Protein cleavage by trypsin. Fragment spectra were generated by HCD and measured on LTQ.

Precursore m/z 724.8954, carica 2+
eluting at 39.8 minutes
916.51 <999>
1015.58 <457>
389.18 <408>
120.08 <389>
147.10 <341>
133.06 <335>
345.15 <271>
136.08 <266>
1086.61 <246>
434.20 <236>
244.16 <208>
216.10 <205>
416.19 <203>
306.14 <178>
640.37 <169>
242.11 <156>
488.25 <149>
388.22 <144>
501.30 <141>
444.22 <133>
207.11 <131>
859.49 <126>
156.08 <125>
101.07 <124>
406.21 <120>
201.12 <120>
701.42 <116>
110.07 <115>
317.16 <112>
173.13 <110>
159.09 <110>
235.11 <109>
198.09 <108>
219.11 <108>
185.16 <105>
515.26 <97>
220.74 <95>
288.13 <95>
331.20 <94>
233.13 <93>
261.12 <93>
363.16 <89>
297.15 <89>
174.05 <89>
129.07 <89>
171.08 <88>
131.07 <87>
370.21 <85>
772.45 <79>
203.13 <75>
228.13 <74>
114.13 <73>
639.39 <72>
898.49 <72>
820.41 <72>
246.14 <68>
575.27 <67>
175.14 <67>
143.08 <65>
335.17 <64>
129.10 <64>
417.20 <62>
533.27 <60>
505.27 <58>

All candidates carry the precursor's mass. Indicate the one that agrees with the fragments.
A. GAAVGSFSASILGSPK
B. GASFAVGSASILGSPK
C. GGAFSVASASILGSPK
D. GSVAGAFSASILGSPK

(B)

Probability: 0.90
Peak annotations: {"y10": 916.51, "y11": 1015.58, "immonium F": 120.08, "b4-18": 345.15, "y12": 1086.61, "b5": 434.20, "y2": 244.16, "b3": 216.10, "b5-18": 416.19, "ASF internal": 306.14, "GSP internal": 242.11, "y4": 388.22, "y5": 501.30, "SF-28 internal": 207.11, "y9": 859.49, "a2": 101.07, "a5": 406.21, "SI internal": 201.12, "y7": 701.42, "SI-28 internal": 173.13, "SF internal": 235.11, "b3-18": 198.09, "FA internal": 219.11, "b6-18": 515.26, "ASF-18 internal": 288.13, "y3": 331.20, "b4": 363.16, "b2": 129.07, "y4-18": 370.21, "y8": 772.45, "AVG internal": 228.13, "y10-18": 898.49, "a4": 335.17, "y1-18": 129.10, "b6": 533.27, "a6": 505.27}